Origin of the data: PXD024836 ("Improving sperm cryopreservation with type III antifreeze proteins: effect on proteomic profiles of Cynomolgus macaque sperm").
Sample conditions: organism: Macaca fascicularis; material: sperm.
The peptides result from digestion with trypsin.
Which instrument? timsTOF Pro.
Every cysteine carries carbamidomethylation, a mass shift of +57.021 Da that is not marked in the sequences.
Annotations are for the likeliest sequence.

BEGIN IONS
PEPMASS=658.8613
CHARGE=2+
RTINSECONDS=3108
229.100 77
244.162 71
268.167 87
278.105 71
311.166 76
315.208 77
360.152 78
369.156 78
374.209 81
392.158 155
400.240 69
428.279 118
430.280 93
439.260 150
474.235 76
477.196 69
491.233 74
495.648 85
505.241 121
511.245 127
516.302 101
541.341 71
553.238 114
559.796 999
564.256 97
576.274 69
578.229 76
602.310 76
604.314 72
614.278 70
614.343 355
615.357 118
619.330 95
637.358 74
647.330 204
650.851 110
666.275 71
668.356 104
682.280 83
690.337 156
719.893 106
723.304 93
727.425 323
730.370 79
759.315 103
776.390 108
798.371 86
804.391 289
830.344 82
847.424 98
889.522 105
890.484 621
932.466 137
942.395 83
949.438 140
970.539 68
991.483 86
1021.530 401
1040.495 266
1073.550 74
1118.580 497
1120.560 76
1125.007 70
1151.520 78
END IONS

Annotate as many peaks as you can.
| m/z | ion |
|---|---|
| 244.162 | y(2)+ |
| 392.158 | int PMY |
| 428.279 | y(4)+ |
| 505.241 | int PMYL |
| 559.796 | y(10)++ |
| 614.343 | y(6)+ |
| 727.425 | y(7)+ |
| 890.484 | y(8)+ |
| 1021.530 | y(9)+ |
| 1073.550 | b(10)+ |
| 1118.580 | y(10)+ |

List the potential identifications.
#1 VVPMYLGELAPK 99%